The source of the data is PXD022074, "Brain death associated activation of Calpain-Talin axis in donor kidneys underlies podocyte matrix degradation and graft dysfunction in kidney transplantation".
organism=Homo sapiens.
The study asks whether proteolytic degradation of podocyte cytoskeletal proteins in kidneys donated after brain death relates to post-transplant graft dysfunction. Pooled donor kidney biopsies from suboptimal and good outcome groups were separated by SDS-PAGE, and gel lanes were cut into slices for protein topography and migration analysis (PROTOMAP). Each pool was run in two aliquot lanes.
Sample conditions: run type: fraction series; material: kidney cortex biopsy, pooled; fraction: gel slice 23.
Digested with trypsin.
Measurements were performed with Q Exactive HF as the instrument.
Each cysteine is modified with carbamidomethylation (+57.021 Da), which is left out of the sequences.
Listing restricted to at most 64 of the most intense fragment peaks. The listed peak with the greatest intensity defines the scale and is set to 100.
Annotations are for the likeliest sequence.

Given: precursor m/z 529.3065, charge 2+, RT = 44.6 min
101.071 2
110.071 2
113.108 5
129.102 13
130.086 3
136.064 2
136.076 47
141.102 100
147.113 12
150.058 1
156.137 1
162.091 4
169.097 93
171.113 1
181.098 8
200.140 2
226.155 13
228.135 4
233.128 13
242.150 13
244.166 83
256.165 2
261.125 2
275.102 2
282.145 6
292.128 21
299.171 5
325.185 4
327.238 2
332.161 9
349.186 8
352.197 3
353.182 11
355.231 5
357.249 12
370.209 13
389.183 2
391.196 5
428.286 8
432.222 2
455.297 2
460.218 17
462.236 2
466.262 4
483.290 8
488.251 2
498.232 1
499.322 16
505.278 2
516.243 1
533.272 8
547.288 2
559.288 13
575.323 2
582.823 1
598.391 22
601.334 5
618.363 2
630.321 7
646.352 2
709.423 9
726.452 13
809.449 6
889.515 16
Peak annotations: y1 +K (147.113), y2 +P (244.166), y3 +L (357.249), y4 +A (428.286), y5 +A (499.322), y6 +V (598.391), y7 +Q (726.452), y8 +Y (889.515), b2 +(+26)-AA (169.097), b3 +Y (332.161), b4 +Q (460.218), b5 +V (559.288), b6 +A (630.321), y1-H2O (129.102), y1-NH3 (130.086), y2-H2O (226.155), y7-NH3 (709.423), a2 (141.102), a4 (432.222), internal-VA (171.113), internal-QV-CO (200.140), internal-QV (228.135), internal-VAA (242.150), internal-AAL (256.165), internal-YQ (292.128), internal-QVA (299.171), internal-VAAL (355.231), internal-QVAA (370.209), internal-YQV (391.196), internal-AYQV (462.236), immonium Q (101.071), immonium Y (136.076)
Best match: (+26)-AAYQVAALPK
Confidence: 90%
Mods: an acetaldehyde adduct on the N-terminus
Monoisotopic mass: 1056.5968 Da
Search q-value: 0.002
Protein match: 2-iminobutanoate/2-iminopropanoate deaminase (RIDA, P52758)
Protein positions: 108-117
Species: Homo sapiens
Observed mass: 1056.598 Da